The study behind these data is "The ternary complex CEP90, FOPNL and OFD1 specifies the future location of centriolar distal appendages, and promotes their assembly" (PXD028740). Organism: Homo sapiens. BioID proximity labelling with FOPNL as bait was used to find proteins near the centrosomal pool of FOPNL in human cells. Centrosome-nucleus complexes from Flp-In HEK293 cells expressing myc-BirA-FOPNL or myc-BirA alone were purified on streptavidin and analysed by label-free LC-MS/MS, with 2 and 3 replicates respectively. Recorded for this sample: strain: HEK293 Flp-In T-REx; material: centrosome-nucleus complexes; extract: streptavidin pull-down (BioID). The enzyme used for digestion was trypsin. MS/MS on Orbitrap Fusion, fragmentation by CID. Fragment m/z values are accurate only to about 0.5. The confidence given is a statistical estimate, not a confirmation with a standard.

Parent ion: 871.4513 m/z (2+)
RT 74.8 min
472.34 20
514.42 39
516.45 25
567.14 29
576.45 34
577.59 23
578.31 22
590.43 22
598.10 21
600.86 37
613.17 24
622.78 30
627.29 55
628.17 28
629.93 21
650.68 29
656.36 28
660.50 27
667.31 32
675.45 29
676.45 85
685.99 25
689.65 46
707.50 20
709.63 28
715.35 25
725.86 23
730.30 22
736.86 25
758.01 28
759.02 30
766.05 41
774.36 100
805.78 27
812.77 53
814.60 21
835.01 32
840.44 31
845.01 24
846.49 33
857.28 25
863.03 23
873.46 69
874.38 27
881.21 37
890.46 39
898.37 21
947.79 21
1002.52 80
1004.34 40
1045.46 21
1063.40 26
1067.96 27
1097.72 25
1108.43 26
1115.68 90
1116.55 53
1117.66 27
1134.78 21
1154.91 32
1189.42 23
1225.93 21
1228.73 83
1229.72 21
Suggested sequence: AISELIIEDNNASPQK
Conf.: 0.65
Other candidates: another sequence or form 0.35
Precursor neutral mass: 1740.888 Da
Fragment annotation:
ion	m/z
b5	514.42
y8	873.46
y8 iso1	874.38
y9	1002.52
y10	1115.68
y10 iso1	1116.55
y11	1228.73
y11 iso1	1229.72